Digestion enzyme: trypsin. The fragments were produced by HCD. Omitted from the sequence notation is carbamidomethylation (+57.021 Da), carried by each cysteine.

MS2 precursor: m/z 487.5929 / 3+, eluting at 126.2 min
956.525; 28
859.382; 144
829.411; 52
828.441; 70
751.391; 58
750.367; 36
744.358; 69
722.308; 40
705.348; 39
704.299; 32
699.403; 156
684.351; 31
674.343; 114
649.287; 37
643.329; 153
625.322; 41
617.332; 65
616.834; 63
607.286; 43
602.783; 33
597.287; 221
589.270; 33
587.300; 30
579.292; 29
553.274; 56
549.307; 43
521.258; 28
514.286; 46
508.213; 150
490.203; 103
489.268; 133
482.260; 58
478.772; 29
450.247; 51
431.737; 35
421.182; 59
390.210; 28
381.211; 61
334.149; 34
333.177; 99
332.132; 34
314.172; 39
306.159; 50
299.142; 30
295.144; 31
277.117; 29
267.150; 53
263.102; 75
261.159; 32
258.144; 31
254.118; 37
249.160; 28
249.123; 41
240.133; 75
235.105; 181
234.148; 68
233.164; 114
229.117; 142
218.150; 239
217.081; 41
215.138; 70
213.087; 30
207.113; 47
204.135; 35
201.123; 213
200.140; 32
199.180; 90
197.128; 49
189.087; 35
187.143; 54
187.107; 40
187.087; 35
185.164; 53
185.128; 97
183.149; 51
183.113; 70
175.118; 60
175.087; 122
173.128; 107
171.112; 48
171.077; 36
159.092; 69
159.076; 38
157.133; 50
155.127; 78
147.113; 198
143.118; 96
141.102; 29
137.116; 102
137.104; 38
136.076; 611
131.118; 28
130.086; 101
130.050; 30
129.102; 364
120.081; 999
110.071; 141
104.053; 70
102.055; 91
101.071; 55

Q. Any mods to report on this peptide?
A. Reportable modification: yes; deamidation on N11.

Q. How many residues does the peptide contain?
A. 13 residues long.

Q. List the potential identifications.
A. IDFEKEPLGVN[Deamidated]AK
Match confidence: secure

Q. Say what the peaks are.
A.
mz,ion
102.055,E immonium
120.081,F immonium
129.102,y(1)-H2O
130.086,y(1)-NH3
147.113,y(1)
200.140,y(2)-H2O
201.123,a(2)
218.150,y(2)
229.117,b(2)
333.177,y(3)
478.772,y(9)²⁺
482.260,internal PLGVN[Deamidated]
489.268,y(5)
616.834,y(11)²⁺
617.332,y(11)²⁺ iso1
674.343,y(12)²⁺
699.403,y(7)
744.358,b(6)-H2O
828.441,y(8)
956.525,y(9)

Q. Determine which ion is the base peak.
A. m/z 120.081: F immonium, the immonium ion of phenylalanine.